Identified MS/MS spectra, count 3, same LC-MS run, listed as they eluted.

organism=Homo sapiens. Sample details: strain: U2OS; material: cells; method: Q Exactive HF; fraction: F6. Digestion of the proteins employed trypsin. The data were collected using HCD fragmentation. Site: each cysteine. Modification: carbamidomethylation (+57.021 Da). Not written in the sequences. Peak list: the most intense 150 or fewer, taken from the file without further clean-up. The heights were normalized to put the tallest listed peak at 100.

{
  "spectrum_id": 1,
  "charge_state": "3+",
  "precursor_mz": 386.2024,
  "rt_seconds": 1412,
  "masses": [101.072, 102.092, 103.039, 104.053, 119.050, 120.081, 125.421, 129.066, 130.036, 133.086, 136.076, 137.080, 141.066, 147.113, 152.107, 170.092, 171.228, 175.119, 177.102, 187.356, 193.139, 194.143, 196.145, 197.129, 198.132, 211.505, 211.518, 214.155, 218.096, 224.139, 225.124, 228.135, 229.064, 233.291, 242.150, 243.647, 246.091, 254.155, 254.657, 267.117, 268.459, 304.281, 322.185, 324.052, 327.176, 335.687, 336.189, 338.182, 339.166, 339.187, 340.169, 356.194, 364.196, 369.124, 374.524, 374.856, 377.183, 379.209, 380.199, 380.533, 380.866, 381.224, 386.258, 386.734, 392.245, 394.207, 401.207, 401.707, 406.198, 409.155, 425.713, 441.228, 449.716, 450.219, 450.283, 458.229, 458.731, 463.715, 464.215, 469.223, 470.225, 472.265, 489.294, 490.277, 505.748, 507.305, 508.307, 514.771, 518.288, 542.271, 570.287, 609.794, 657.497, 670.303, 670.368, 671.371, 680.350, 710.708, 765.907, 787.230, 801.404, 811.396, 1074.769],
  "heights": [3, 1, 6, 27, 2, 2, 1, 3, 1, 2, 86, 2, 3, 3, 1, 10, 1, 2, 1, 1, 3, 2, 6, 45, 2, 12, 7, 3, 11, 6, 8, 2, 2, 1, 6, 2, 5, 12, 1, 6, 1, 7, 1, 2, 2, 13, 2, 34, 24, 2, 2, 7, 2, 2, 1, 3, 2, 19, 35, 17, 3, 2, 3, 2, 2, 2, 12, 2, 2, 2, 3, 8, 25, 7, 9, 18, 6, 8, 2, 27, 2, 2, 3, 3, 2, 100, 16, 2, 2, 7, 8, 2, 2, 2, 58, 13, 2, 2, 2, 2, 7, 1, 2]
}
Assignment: QLNMYGFRK (secure)
Modifications: none; Error: -0.5 ppm
Peak labels: 507.305 [y4], 136.076 [imm(Y)], 670.368 [y5], 380.199 [precursor-H2O+++], 338.182 [b3-H2O], 469.223 [b4-H2O], 104.053 [imm(M)], 449.716 [y7-NH3++], 339.166 [b3-NH3], 458.229 [y7++], 380.533 [precursor-H2O+++ M+1], 508.307 [y4 M+1], 671.371 [y5 M+1], 335.687 [y5++], 401.207 [y6++], 254.155 [y4++], 218.096 [int NM-CO], 450.283 [y3], 225.124 [b2-NH3], 801.404 [y6], 356.194 [b3], 450.219 [y7-NH3++ M+1], 458.731 [y7++ M+1], 242.150 [b2], 224.139 [b2-H2O], 246.091 [int NM], 101.072 [a1], 147.113 [y1], 214.155 [a2], 490.277 [y4-NH3], 380.866 [precursor-H2O+++ M+2], 489.294 [y4-H2O], 327.176 [y5-NH3++], 470.225 [b4-H2O M+1], 137.080 [imm(Y) M+1], 339.187 [b3-H2O M+1], 505.748 [b8++], 228.135 [int LN], 336.189 [y5++ M+1], 120.081 [imm(F)], 340.169 [b3-NH3 M+1], 514.771 [y8++], 409.155 [int NMY], 401.707 [y6++ M+1], 254.657 [y4++ M+1]

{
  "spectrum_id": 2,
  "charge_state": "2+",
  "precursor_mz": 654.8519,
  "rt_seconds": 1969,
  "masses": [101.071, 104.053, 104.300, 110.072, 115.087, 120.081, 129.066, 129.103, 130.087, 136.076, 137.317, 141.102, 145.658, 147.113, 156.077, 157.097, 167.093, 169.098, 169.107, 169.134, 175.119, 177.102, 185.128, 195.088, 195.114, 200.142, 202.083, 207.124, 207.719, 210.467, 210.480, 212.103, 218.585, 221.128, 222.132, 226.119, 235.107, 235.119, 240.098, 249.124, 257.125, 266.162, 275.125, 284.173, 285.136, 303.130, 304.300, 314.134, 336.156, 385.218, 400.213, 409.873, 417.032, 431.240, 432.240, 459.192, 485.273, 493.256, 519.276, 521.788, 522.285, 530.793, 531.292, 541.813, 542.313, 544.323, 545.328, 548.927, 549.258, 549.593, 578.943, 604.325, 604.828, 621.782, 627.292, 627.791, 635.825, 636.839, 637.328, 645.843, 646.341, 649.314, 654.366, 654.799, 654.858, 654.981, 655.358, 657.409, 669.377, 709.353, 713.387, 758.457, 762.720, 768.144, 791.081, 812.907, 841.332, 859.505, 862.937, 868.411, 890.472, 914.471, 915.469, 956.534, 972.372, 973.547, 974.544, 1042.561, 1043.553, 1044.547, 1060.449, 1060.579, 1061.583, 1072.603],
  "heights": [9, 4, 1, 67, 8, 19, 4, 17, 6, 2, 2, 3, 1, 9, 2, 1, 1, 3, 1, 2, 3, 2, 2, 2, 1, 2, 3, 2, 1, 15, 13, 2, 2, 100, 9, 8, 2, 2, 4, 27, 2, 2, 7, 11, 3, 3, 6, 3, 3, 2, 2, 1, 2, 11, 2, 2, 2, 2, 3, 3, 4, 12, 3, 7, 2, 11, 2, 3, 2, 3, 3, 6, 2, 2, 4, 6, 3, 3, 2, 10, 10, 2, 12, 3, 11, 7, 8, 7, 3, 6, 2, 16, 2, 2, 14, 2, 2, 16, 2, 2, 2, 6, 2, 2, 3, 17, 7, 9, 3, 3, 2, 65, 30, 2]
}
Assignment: TFSNTTLLFHK (secure)
Modifications: none; Error: +1.4 ppm
Peak labels: 221.128 [a2], 110.072 [imm(H)], 1060.579 [y9], 1061.583 [y9 M+1], 249.124 [b2], 120.081 [imm(F)], 129.103 [y1-H2O], 973.547 [y8], 859.505 [y7], 758.457 [y6], 530.793 [y9++], 284.173 [y2], 431.240 [y3], 544.323 [y4], 646.341 [precursor-NH3++], 645.843 [precursor-H2O++], 147.113 [y1], 1042.561 [y9-H2O], 222.132 [a2 M+1], 657.409 [y5], 974.544 [y8 M+1], 604.325 [y10++], 130.087 [y1-NH3], 522.285 [y9-NH3++], 531.292 [y9++ M+1], 285.136 [int FH], 303.130 [int SNT], 336.156 [b3], 202.083 [int SN], 521.788 [y9-H2O++], 266.162 [y2-H2O], 604.828 [y10++ M+1], 545.328 [y4 M+1], 432.240 [y3 M+1], 235.107 [int FS]

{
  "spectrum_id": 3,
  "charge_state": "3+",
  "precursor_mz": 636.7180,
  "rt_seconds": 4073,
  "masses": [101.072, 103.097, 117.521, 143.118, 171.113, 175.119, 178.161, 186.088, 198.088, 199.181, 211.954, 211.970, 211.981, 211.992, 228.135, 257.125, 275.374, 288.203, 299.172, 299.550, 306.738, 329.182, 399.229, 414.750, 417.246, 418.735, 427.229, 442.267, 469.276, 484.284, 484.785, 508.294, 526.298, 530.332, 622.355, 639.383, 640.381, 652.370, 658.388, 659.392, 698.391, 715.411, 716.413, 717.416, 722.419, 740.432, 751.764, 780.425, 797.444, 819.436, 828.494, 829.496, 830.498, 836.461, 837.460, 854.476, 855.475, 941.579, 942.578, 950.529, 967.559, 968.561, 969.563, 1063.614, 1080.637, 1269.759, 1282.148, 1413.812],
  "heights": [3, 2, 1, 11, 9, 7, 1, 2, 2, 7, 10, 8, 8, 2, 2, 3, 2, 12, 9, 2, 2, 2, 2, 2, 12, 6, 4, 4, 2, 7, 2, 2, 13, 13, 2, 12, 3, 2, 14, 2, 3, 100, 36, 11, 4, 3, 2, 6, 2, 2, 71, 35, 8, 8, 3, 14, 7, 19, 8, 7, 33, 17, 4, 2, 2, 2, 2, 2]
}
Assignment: AVQQVITNLLIGQIELR (secure)
Modifications: none; Error: +6.2 ppm
Peak labels: 715.411 [y6], 828.494 [y7], 716.413 [y6 M+1], 829.496 [y7 M+1], 967.559 [b9], 941.579 [y8], 968.561 [b9 M+1], 854.476 [b8], 658.388 [y5], 526.298 [b5], 530.332 [y4], 639.383 [b6], 288.203 [y2], 417.246 [y3], 143.118 [a2], 717.416 [y6 M+2], 299.172 [b3], 171.113 [b2], 836.461 [b8-H2O], 942.578 [y8 M+1], 830.498 [y7 M+2], 855.475 [b8 M+1], 175.119 [y1], 950.529 [b9-NH3], 427.229 [b4], 969.563 [b9 M+2], 722.419 [b7-H2O], 442.267 [int QVIT], 640.381 [b6 M+1], 837.460 [b8-H2O M+1], 257.125 [int QQ], 101.072 [imm(Q)], 740.432 [b7], 698.391 [y6-NH3], 414.750 [y7++], 1063.614 [b10-NH3], 1269.759 [y11], 186.088 [int GQ], 1080.637 [b10], 622.355 [b6-NH3], 329.182 [int ITN], 659.392 [y5 M+1], 469.276 [int QQVI], 228.135 [int VQ], 508.294 [b5-H2O]